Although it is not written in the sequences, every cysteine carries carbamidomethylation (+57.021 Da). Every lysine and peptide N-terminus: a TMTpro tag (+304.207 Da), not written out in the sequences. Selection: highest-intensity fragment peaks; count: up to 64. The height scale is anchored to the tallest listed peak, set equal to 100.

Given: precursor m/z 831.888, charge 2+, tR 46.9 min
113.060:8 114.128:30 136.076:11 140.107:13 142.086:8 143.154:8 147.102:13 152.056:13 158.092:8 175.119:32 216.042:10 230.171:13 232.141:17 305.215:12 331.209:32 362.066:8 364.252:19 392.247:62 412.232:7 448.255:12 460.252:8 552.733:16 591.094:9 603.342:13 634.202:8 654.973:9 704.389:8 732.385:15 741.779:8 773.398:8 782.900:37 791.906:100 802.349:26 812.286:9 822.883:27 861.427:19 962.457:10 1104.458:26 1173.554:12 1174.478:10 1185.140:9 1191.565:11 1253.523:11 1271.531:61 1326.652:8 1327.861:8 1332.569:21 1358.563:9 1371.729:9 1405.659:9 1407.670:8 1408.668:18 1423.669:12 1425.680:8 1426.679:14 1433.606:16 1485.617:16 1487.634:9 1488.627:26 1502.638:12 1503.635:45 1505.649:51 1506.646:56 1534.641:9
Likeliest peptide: SPNEEY(+79.97)VEVGR
Match probability: 0.99
Elemental formula: C62[13C]7H109N16[15N]2O27P
Calculated monoisotopic mass: 1661.7623 Da
From protein: cAMP-dependent protein kinase type I-beta regulatory subunit (PRKAR1B, P31321)
Position in protein: 307-317
Precursor neutral mass: 1661.761 Da
Peaks accounted for: [(136.08, "Imm-Y"), (158.09, "y1-NH3"), (175.12, "y1"), (216.04, "Imm-Y(ph)"), (232.14, "y2"), (305.22, "intact tag"), (331.21, "y3"), (364.25, "a1"), (392.25, "b1"), (460.25, "y4"), (603.34, "b3"), (704.39, "a4"), (732.39, "b4"), (782.90, "p-H3PO4(2+)"), (802.35, "y6"), (812.29, "internal-PNEEY(+79.97)V"), (822.88, "p-H2O(2+)"), (861.43, "b5"), (1104.46, "b6"), (1174.48, "y9"), (1253.52, "y10-H2O"), (1271.53, "y10"), (1332.57, "b8")]

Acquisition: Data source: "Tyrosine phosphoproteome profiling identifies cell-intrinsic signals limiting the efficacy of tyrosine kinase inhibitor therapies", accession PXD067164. The sample material stems from Homo sapiens. Sample details: material: cultured cancer cells; medium: RPMI-1640 with 10% FBS; extract: phosphotyrosine peptide immunoprecipitation then Fe-NTA enrichment. Peptides were produced with trypsin as the protease. Fragmentation by HCD; spectra measured on Orbitrap Exploris 480.